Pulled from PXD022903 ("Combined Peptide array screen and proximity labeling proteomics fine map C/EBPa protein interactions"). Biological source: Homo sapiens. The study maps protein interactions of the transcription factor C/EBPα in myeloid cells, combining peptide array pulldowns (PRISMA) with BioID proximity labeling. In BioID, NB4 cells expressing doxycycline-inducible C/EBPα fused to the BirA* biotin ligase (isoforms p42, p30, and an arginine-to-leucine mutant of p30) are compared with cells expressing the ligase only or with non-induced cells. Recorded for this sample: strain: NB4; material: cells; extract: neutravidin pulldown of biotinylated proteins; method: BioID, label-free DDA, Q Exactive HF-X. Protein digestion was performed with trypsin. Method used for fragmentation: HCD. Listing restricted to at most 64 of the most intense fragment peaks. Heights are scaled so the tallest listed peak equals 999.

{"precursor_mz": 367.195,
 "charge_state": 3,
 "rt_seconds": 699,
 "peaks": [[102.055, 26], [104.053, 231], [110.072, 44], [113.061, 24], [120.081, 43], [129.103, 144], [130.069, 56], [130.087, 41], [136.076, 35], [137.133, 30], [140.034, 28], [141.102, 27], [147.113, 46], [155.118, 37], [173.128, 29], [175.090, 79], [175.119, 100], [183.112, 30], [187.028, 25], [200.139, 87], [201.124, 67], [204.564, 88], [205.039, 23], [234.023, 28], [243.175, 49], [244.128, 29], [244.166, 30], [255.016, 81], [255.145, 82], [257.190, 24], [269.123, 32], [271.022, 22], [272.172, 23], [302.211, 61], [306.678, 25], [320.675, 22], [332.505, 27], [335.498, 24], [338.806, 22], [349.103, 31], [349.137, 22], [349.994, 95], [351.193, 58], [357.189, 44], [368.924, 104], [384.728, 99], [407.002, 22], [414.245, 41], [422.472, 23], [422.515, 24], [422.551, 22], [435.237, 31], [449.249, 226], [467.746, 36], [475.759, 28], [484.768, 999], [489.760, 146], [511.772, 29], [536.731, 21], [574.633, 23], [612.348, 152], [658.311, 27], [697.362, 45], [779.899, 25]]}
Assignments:
imm. E	102.055
imm. M	104.053
a2	175.090
y1	175.119
int TAA	244.128
y2-NH3	255.145
y2	272.172
y6^2	306.678
int AER	357.189
y7^2	384.728
y4	414.245
y8^2	449.249
y9-H2O^2	475.759
y9^2	484.768
y6	612.348
Possible identities:
#1 MAERPTAAPR 99%
Modified residues: none
Theoretical neutral mass: 1098.5604 Da
Intensity explained: 51%
Backbone bonds with an ion: 7 of 9
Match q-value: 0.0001
From protein: Anillin (ANLN, Q9NQW6)
Measured neutral mass: 1098.563 Da